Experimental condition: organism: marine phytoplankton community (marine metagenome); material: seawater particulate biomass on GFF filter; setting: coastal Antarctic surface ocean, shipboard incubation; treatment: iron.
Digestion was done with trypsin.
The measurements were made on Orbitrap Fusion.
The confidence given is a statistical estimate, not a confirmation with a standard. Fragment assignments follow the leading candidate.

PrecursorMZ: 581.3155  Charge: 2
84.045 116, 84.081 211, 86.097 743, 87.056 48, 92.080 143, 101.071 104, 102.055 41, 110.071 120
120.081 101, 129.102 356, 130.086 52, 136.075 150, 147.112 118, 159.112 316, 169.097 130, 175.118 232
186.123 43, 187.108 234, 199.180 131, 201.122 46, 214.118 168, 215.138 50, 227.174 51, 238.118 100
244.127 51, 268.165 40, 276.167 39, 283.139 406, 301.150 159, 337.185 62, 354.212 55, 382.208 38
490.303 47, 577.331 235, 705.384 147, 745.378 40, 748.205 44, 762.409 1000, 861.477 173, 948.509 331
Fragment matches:
175.118  y1 +R
276.167  y2 +T
490.303  y4 +TL
577.331  y5 +S
705.384  y6 +Q
762.409  y7 +G
861.477  y8 +V
948.509  y9 +S
214.118  b3 +GGV
301.150  b4 +S
745.378  y7-NH3
283.139  b4-H2O
382.208  b5-H2O
87.056  a2
186.123  a3
159.112  int(VS-CO)
169.097  int(VS-H2O)
187.108  int(VS)
215.138  int(TL)
244.127  int(GVS)
84.045  Q-NH3 immonium
86.097  L/I immonium
101.071  Q immonium
Assignment: GGVSVGQSTLTR [0.99]
Precursor error: +1.3 ppm
Explained intensity: 73%
Bonds covered: 8 of 11